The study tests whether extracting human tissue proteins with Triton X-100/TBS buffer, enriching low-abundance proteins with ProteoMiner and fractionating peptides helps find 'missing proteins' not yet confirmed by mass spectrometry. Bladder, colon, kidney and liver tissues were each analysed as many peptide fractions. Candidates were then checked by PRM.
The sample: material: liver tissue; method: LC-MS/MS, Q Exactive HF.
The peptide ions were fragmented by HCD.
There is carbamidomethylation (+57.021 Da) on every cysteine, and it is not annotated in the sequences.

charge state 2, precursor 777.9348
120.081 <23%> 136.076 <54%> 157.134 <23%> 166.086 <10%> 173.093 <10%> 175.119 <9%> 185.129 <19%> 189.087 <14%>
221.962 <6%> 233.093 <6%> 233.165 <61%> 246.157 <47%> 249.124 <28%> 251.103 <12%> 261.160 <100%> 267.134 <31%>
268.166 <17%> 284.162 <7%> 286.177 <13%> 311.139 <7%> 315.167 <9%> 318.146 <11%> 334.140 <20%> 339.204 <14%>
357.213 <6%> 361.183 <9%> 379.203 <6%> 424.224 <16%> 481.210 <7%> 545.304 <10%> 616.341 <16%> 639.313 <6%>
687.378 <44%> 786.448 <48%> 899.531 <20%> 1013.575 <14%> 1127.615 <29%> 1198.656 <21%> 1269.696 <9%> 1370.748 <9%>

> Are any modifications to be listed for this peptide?
No, none.

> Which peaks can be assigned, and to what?
786.448: y8+ | 246.157: y2+ | 687.378: y7+ | 1127.615: y11+ | 157.134: a2+ | 1198.656: y12+ | 899.531: y9+ | 185.129: b2+ | 268.166: b3-H2O+ | 616.341: y6+ | 1013.575: y10+ | 339.204: b4-H2O+ | 286.177: b3+ | 545.304: y5+ | 173.093: internal TA | 175.119: y1+ | 1269.696: y13+ | 1370.748: y14+ | 361.183: y3+ | 639.313: b7-NH3+ | 357.213: b4+

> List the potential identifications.
AITAANNLVAAAIDAR (0.99)

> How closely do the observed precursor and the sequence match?
Theoretical m/z 777.9336; mass error +1.6 ppm.

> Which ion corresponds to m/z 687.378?
The signal at m/z 687.378 is annotated y7+: the last 7 residues (AAAIDAR), charge 1+.

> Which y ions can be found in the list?
y1, y2, y3, y5, y6, y7, y8, y9, y10, y11, y12, y13 and y14.

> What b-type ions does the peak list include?
b2, b3 and b4.